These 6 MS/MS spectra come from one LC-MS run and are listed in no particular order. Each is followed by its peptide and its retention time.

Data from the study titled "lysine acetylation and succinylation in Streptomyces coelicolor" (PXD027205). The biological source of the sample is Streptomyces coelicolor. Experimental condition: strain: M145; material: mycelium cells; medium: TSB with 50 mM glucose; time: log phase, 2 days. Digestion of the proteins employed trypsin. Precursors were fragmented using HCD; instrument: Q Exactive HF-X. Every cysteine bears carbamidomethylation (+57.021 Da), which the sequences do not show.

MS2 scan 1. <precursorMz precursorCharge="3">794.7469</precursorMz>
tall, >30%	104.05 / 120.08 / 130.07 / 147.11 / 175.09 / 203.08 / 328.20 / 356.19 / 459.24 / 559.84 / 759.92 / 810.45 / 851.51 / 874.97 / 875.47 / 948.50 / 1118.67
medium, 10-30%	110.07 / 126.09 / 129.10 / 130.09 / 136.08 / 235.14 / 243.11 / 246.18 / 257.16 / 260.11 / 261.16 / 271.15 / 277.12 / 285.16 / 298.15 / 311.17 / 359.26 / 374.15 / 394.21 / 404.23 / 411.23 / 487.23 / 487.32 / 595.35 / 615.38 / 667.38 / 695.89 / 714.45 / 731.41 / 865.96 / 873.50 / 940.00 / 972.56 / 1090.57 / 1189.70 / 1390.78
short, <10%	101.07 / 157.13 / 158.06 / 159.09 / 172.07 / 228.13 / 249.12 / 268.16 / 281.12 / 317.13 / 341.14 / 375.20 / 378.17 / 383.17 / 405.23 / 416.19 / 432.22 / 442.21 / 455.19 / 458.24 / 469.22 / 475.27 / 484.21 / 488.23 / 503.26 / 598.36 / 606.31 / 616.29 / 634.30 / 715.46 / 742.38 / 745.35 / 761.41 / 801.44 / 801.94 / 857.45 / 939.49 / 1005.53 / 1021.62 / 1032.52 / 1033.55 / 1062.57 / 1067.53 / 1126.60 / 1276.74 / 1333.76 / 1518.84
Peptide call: MAGGGLFETGAGGSAPK[+42.0106]HVQQLVK - confident, 99%
Interpreted peaks: 101.07 immonium Q | 104.05 immonium M | 110.07 immonium H | 120.08 immonium F | 126.09 immonium K(ac)-NH3 | 129.10 y1-H2O | 130.09 y1-NH3 | 147.11 y1 | 172.07 internal GGG | 175.09 a2 | 203.08 b2 | 228.13 internal VQ | 243.11 internal AGGG | 246.18 y2 | 249.12 internal FE-CO | 260.11 b3 | 261.16 internal LF | 268.16 internal PK[+42.0106] | 277.12 internal FE | 285.16 internal GGGL | 317.13 b4 | 356.19 internal VQQ | 359.26 y3 | 374.15 b5 | 378.17 internal FET | 405.23 internal PK[+42.0106]H | 459.24 a6 | 487.23 b6 | 487.32 y4 | 559.84 y9(2+) | 595.35 y10(2+) | 598.36 y5-NH3 | 615.38 y5 | 616.29 b7-H2O | 634.30 b7 | 667.38 y12(2+) | 695.89 y13(2+) | 714.45 y6 | 731.41 y14(2+) | 759.92 y15(2+) | 801.44 y16-H2O(2+) | 801.94 y16-NH3(2+) | 810.45 y16(2+) | 851.51 y7 | 865.96 y17-H2O(2+) | 874.97 y17(2+) | 875.47 y17(2+) 13C | 939.49 y18-H2O(2+) | 940.00 y18-NH3(2+) | 948.50 y18(2+) | 1021.62 y8 | 1033.55 y20(2+) | 1090.57 y22(2+) | 1118.67 y9 | 1189.70 y10 | 1276.74 y11 | 1333.76 y12 | 1390.78 y13 | 1518.84 y15
RT: 26.2 min

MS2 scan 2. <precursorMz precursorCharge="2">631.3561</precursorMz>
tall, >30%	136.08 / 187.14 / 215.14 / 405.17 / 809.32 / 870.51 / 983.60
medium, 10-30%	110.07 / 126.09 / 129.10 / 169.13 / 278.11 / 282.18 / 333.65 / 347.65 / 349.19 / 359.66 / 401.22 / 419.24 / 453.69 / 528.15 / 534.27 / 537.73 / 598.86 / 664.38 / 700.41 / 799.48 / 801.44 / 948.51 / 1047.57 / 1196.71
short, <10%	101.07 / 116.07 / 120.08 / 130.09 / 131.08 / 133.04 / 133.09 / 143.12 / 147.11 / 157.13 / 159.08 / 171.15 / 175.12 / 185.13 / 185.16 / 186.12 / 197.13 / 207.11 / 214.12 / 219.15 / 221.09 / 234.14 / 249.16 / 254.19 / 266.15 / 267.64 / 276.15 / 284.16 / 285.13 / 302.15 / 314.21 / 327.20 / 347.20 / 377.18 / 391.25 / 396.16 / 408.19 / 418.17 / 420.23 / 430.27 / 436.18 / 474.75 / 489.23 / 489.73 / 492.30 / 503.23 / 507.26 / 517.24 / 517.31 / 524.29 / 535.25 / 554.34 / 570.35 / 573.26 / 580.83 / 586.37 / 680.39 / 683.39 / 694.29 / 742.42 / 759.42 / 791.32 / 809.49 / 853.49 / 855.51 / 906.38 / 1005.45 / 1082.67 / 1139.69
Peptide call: TIVFHFK[+42.0106]TAR - confident, 99%
Interpreted peaks: 110.07 immonium H | 120.08 immonium F | 126.09 immonium K(ac)-NH3 | 143.12 immonium K(ac) | 175.12 y1 | 187.14 a2 | 197.13 b2-H2O | 215.14 b2 | 314.21 b3 | 347.20 y3 | 401.22 y6(2+) | 474.75 y7(2+) | 517.31 y4 | 524.29 y8(2+) | 580.83 y9(2+) | 664.38 y5 | 801.44 y6 | 948.51 y7 | 1047.57 y8
RT: 23.1 min

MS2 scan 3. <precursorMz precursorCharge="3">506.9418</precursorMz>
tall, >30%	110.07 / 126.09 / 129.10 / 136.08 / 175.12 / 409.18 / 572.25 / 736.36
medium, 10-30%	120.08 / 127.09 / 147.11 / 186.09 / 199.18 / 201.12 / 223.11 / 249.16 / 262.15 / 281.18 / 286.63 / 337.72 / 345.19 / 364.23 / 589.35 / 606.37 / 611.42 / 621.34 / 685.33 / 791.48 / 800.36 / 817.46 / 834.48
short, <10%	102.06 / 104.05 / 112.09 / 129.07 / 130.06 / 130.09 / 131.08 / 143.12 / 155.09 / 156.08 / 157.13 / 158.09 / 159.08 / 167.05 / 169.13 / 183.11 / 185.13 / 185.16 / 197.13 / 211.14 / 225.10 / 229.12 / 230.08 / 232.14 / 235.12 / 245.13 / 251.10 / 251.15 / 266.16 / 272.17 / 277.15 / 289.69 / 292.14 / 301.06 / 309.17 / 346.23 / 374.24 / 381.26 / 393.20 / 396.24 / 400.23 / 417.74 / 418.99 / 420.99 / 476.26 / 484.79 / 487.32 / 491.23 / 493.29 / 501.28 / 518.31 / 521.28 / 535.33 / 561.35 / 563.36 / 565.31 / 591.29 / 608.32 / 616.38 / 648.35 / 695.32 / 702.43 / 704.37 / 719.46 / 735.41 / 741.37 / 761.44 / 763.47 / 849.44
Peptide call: LLHK[+43.0058]ALDIYM[+15.9949]SR - probable, 90%
Interpreted peaks: 104.05 immonium M | 110.07 immonium H | 112.09 immonium R-NH3 | 136.08 immonium Y | 157.13 internal AL-CO | 158.09 y1-NH3 | 175.12 y1 | 185.13 internal AL | 199.18 a2 | 201.12 internal LD-CO | 229.12 internal LD | 245.13 y2-NH3 | 249.16 internal IY-CO | 251.15 internal LH | 262.15 y2 | 277.15 internal IY | 286.63 y4(2+) | 309.17 internal HK[+43.0058] | 345.19 y3-CH4SO | 364.23 b3 | 409.18 y3 | 417.74 b7(2+) | 493.29 internal LHK[+43.0058]A | 518.31 b4-NH3 | 535.33 b4 | 572.25 y4 | 589.35 b5-NH3 | 606.37 b5 | 621.34 y5-CH4SO | 685.33 y5 | 702.43 b6-NH3 | 719.46 b6 | 736.36 y6-CH4SO | 800.36 y6 | 817.46 b7-NH3 | 834.48 b7
RT: 19.2 min

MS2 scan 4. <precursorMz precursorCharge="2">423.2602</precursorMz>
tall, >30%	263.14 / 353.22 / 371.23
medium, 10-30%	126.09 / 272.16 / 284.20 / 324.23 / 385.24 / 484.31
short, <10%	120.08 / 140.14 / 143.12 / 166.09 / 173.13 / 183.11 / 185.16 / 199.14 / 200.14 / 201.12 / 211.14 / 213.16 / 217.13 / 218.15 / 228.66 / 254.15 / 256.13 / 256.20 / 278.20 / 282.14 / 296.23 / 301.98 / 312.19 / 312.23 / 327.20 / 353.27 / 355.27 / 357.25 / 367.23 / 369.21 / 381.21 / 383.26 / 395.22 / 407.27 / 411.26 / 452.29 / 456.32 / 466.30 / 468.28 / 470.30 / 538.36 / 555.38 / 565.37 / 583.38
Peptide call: VTK[+42.0106]LVPF - confident, 98%
Interpreted peaks: 120.08 immonium F | 126.09 immonium K(ac)-NH3 | 143.12 immonium K(ac) | 166.09 y1 | 173.13 a2 | 183.11 b2-H2O | 185.16 internal LV-CO | 201.12 b2 | 213.16 internal LV | 254.15 internal TK[+42.0106]-H2O | 256.20 internal K[+42.0106]L-CO | 263.14 y2 | 272.16 internal TK[+42.0106] | 284.20 internal K[+42.0106]L | 353.22 b3-H2O | 367.23 internal TK[+42.0106]L-H2O | 371.23 b3 | 383.26 internal K[+42.0106]LV | 385.24 internal TK[+42.0106]L | 456.32 a4 | 466.30 b4-H2O | 484.31 b4 | 555.38 a5 | 565.37 b5-H2O | 583.38 b5
RT: 40.4 min

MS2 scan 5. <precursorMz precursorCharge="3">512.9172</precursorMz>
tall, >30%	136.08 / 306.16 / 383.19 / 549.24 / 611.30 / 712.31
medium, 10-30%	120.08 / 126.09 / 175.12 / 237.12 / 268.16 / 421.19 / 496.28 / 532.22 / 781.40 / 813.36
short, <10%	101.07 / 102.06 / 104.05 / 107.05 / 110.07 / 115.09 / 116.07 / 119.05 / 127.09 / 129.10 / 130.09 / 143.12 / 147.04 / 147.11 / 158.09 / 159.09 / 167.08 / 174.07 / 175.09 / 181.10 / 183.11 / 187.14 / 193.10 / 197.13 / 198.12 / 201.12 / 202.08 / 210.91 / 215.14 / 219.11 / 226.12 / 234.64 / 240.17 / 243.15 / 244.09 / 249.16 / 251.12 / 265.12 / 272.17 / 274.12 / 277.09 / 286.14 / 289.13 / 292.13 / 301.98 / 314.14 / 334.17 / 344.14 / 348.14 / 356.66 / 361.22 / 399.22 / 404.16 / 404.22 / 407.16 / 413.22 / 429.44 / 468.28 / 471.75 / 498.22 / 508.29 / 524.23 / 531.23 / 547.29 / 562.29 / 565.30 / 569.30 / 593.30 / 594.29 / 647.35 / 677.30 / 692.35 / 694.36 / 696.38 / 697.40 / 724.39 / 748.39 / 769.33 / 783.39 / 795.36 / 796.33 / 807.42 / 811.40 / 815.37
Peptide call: PK[+42.0106]DLDITYQDMR - confident, 99%
Interpreted peaks: 101.07 immonium Q | 104.05 immonium M | 126.09 immonium K(ac)-NH3 | 136.08 immonium Y | 143.12 immonium K(ac) | 158.09 y1-NH3 | 175.12 y1 | 187.14 internal IT-CO | 197.13 internal IT-H2O | 215.14 internal IT | 237.12 internal TY-CO | 240.17 a2 | 244.09 internal QD | 265.12 internal TY | 268.16 b2 | 286.14 internal K[+42.0106]D | 289.13 y2-NH3 | 292.13 internal YQ | 306.16 y2 | 344.14 internal DLD | 348.14 y5-NH3(2+) | 356.66 y5(2+) | 383.19 b3 | 399.22 internal K[+42.0106]DL | 404.16 y3-NH3 | 404.22 b7-H2O(2+) | 407.16 internal YQD | 413.22 b7(2+) | 421.19 y3 | 468.28 a4 | 496.28 b4 | 531.23 y4-H2O | 532.22 y4-NH3 | 549.24 y4 | 593.30 b5-H2O | 611.30 b5 | 712.31 y5 | 724.39 b6 | 796.33 y6-NH3 | 807.42 b7-H2O | 813.36 y6
RT: 22.7 min

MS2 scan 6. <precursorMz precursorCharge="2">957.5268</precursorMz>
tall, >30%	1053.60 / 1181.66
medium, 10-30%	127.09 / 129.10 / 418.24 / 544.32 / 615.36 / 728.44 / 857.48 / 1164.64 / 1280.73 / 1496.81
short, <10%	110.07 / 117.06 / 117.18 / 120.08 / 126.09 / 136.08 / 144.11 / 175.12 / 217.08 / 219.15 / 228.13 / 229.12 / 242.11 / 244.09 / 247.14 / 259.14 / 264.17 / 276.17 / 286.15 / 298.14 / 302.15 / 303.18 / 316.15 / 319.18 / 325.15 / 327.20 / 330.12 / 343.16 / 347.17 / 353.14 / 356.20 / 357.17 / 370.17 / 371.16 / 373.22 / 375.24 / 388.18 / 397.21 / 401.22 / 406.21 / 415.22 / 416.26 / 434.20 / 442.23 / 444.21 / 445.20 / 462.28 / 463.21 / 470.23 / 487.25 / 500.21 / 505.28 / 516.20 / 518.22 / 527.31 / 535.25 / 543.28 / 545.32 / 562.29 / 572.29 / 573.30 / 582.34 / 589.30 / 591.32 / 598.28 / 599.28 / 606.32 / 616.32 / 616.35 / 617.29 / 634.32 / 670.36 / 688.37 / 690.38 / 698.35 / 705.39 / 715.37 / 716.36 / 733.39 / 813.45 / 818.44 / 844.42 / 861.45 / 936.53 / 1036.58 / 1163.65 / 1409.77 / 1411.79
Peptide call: VFK[+43.0058]SEVQPVEIAGALQR - probable, 90%
Interpreted peaks: 120.08 immonium F | 175.12 y1 | 217.08 internal SE | 219.15 a2 | 228.13 internal VQ | 229.12 internal EV | 247.14 b2 | 259.14 internal K[+43.0058]S | 286.15 y2-NH3 | 298.14 internal SEV-H2O | 303.18 y2 | 316.15 internal SEV | 319.18 internal FK[+43.0058] | 370.17 internal K[+43.0058]SE-H2O | 388.18 internal K[+43.0058]SE | 401.22 b3-NH3 | 406.21 internal FK[+43.0058]S | 416.26 y3 | 418.24 b3 | 444.21 internal SEVQ | 505.28 b4 | 527.31 y10(2+) | 535.25 internal FK[+43.0058]SE | 544.32 y5 | 606.32 a5 | 615.36 y6 | 617.29 b5-NH3 | 634.32 b5 | 705.39 y13(2+) | 715.37 b6-H2O | 716.36 b6-NH3 | 728.44 y7 | 733.39 b6 | 844.42 b7-NH3 | 857.48 y8 | 861.45 b7 | 1036.58 y10-NH3 | 1053.60 y10 | 1163.65 y11-H2O | 1164.64 y11-NH3 | 1181.66 y11 | 1280.73 y12 | 1409.77 y13 | 1496.81 y14
RT: 33.2 min